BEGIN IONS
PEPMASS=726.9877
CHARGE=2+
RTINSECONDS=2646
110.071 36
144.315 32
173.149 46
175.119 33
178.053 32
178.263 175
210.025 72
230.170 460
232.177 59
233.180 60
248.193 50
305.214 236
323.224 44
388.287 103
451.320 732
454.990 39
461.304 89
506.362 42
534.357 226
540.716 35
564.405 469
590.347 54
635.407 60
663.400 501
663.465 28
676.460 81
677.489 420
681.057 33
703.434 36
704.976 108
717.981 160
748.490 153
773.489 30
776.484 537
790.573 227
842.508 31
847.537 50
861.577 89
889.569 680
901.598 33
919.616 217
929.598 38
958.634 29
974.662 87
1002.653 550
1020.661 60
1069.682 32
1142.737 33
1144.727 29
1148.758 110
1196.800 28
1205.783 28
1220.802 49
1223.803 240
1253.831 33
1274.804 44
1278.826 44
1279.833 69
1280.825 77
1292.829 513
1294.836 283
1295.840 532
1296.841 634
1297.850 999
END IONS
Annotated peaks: y1 (451.320), y2 (564.405), y3 (677.489), y4 (790.573), y5 (919.616), y6++ (676.460), b2 (534.357), b3 (663.400), b4 (776.484), b5 (889.569), b6 (1002.653), y5-H2O (901.598), a2 (506.362), a3 (635.407), a4 (748.490), a5 (861.577), a6 (974.662), precursor-H2O++ (717.981), whole tag (305.214)
Best candidate: TK(tmtpro)EILLK(tmtpro)
Confidence: 0.98
Modified residues: a TMTpro tag on K2 and a TMTpro tag on K7 | Molecular formula: C55[13C]14H123N11[15N]4O17 | Monoisotopic mass: 1451.9572 Da | Intensity explained: 49% | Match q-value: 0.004 | Precursor neutral mass: 1451.961 Da | Order not shown by the fragments: none

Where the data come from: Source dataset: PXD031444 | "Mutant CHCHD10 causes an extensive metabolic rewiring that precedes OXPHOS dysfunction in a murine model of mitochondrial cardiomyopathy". The sample originates from Mus musculus. Conditions of this sample: material: heart. Enzymatic digestion was performed using trypsin. Instrument: Orbitrap Fusion Lumos, HCD.